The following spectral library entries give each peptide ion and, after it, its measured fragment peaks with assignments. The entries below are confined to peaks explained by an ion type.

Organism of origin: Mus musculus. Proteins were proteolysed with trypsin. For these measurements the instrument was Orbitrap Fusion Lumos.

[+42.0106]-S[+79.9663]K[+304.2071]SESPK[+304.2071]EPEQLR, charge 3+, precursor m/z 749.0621
175.118:29 <y1>, 305.214:21 <whole tag>, 355.160:7 <int PEQ>, 416.261:25 <y3>, 544.340:13 <b2-H3PO4>,
625.330:8 <y5-NH3>, 631.373:11 <b3-H3PO4>, 642.356:100 <y5>, 760.415:20 <b4-H3PO4>, 771.399:13 <y6>,
847.447:21 <b5-H3PO4>, 1300.749:59 <y8>, 1376.800:15 <b7-H3PO4>, 1387.784:40 <y9>, 1505.843:43 <b8-H3PO4>,
1603.858:15 <y11>, 1731.939:11 <b10-H3PO4>, 1859.996:14 <b11-H3PO4>, 2036.158:7 <y12>
Est. probability: 0.98

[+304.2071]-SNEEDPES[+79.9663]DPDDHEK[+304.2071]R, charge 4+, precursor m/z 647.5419
175.119:8 <y1>, 199.107:6 <int PE-CO>, 227.102:5 <int PE>, 304.214:3 <y2++>, 305.214:8 <whole tag>,
392.246:13 <b1>, 506.289:24 <b2>, 607.336:6 <a3>, 618.304:3 <b3-NH3>, 635.331:37 <b3>,
764.374:11 <b4>, 861.388:4 <b5-H2O>, 873.521:35 <y4>, 879.400:43 <b5>, 988.548:18 <y5>,
1182.612:12 <y7-H2O>, 1200.628:100 <y7>, 1315.656:5 <y8>, 1384.676:29 <y9-H3PO4>, 1513.718:29 <y10-H3PO4>,
1610.771:69 <y11-H3PO4>, 1708.749:5 <y11>
Est. probability: 0.99

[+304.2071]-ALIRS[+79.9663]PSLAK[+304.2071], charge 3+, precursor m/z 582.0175
305.214:24 <whole tag>, 376.251:14 <b1>, 451.319:43 <y1>, 489.335:28 <b2>, 522.357:39 <y2>,
602.419:20 <b3>, 635.441:16 <y3>, 722.472:12 <y4>, 758.520:36 <b4>, 819.525:59 <y5>,
827.541:100 <b5-H3PO4>, 897.523:19 <a5>, 925.518:26 <b5>, 1091.592:11 <b7-H2O>, 1204.679:26 <b8-H2O>,
1744.038:43 <precursor>
Est. probability: 0.99